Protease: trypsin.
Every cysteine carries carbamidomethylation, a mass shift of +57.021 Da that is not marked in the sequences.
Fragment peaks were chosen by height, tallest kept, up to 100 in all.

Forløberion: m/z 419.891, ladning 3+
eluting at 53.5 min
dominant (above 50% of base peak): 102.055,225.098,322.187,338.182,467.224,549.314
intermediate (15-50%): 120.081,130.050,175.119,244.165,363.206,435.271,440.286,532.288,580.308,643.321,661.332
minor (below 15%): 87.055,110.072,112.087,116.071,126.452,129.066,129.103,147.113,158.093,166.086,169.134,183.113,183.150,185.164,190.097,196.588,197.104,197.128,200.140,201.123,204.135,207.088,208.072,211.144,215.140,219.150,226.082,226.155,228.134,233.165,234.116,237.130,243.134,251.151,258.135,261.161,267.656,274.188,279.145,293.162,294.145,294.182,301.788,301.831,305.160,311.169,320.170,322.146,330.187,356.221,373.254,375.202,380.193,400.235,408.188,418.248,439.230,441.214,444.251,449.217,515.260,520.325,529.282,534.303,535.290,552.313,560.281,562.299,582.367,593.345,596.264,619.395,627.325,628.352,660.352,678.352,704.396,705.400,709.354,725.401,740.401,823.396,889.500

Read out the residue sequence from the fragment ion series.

Precursor record: m/z 419.891 | charge 3+ | neutral mass 1256.651 Da.

y series from the C-terminal end, starting value H2O + H+ (19.018):
y1 175.119: +156.101 = R
y2 322.187: +147.068 = F
y3 435.271: +113.084 = L/I
y4 549.314: +114.043 = N
y5 678.352: +129.038 = E
Final y -> MH+: 579.31 = a gap of unknown composition

For the b series, read from the N-terminus and start from a proton (1.007):
b2 225.098: +224.091 = a gap that could be H + S
b3 338.182: +113.084 = L/I
b4 467.224: +129.042 = E
b5 580.308: +113.084 = L/I
b6 709.354: +129.046 = E
b7 823.396: +114.042 = N
The gap from the last b ion to the whole peptide (MH+, less water) is 416.25, which corresponds to a gap of unknown composition

The steps fix [224.091 Da]LELENLFR, where a mass stands for residues that they leave open. L stands for leucine or isoleucine, which have the same mass.

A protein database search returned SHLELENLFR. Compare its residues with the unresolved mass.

Gap 224.091 -> SH (224.091)
Calculated mass 1256.651 Da; observed 1256.651 Da.

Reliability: very strong, 99%
Peak identities: 175.119 = y1, 322.187 = y2, 435.271 = y3, 549.314 = y4, 678.352 = y5, 225.098 = b2, 338.182 = b3, 467.224 = b4, 234.116 = b4^2, 580.308 = b5, 709.354 = b6, 823.396 = b7, 158.093 = y1-NH3, 305.160 = y2-NH3, 418.248 = y3-NH3, 532.288 = y4-NH3, 660.352 = y5-H2O, 661.332 = y5-NH3, 207.088 = b2-H2O, 320.170 = b3-H2O, 449.217 = b4-H2O, 562.299 = b5-H2O, 197.104 = a2, 439.230 = a4, 552.313 = a5, 200.140 = NL-CO internal, 215.140 = LE-CO internal, 228.134 = NL internal, 233.165 = LF-CO internal, 243.134 = LE internal, 251.151 = HL internal, 261.161 = LF internal, 375.202 = NLF internal, 380.193 = HLE internal, 87.055 = Imm-N, 102.055 = Imm-E, 110.072 = Imm-H, 112.087 = Imm-R-NH3, 120.081 = Imm-F